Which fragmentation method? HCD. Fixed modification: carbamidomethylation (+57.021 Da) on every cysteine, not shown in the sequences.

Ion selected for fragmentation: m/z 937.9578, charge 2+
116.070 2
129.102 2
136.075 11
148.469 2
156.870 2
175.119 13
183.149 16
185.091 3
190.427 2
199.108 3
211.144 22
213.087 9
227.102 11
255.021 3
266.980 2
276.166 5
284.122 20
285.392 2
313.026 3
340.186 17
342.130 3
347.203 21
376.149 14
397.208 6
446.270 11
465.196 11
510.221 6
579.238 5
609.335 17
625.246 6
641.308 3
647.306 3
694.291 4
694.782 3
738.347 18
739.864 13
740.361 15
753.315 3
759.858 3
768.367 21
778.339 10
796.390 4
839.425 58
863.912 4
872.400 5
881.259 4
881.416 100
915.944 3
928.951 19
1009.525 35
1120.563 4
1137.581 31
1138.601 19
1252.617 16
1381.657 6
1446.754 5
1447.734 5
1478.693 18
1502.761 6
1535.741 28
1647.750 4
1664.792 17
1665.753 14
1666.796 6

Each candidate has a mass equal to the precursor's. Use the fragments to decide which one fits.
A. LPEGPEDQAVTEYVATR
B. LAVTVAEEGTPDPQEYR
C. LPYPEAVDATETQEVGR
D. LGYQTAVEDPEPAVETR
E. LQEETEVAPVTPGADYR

A fits best.

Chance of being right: 0.99
Peak annotations:
- Y immonium, 136.075
- y1, 175.119
- a2, 183.149
- internal PE-CO, 199.108
- b2, 211.144
- internal PE, 227.102
- y2, 276.166
- internal PEG, 284.122
- b3, 340.186
- internal PED, 342.130
- y3, 347.203
- b4, 397.208
- y4, 446.270
- internal PEGPE, 510.221
- y5, 609.335
- internal PEGPED, 625.246
- y13++, 739.864
- y13++ isotope, 740.361
- y14-NH3++, 759.858
- y14++, 768.367
- y7, 839.425
- y16-H2O++, 872.400
- y16++, 881.416
- precursor-H2O++, 928.951
- y9, 1009.525
- y10-NH3, 1120.563
- y10, 1137.581
- y11, 1252.617
- y12, 1381.657
- y13, 1478.693
- y14, 1535.741
- y15-NH3, 1647.750
- y15, 1664.792